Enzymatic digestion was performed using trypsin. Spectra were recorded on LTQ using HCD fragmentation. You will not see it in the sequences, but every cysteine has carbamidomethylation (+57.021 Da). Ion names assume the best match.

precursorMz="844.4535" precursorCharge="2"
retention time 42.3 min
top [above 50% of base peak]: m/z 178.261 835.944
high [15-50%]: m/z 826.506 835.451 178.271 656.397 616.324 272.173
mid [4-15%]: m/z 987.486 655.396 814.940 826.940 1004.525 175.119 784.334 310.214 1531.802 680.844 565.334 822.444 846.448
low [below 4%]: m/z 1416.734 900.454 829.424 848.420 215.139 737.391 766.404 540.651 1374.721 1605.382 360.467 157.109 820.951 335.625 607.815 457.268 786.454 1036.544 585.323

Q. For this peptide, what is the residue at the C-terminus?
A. Arginine (R)

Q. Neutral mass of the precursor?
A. Taking the proton mass 1.00728 off the m/z and then multiplying by 2 gives 1686.892 Da.

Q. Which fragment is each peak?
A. 835.944 -> p-NH3++, 835.451 -> p-H2O++, 616.324 -> y11++, 272.173 -> y2, 987.486 -> y9-NH3, 1004.525 -> y9, 175.119 -> y1, 310.214 -> b3-H2O, 680.844 -> y12++, 565.334 -> y4, 846.448 -> y7, 1416.734 -> b13, 900.454 -> y8-NH3, 829.424 -> y7-NH3, 215.139 -> b2, 737.391 -> y13++, 157.109 -> y1-H2O, 607.815 -> y11-NH3++, 457.268 -> b4, 1036.544 -> b10, 585.323 -> b5

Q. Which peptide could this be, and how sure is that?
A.
  LTLEQVSAGHSHRPR: high

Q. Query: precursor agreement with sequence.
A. Theoretical m/z = 844.4530, thus error = +0.6 ppm.

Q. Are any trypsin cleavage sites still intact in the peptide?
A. The peptide contains none.

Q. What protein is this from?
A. Uncharacterized protein (RHE_CH01017, Q2KBF9), residues 234 to 248.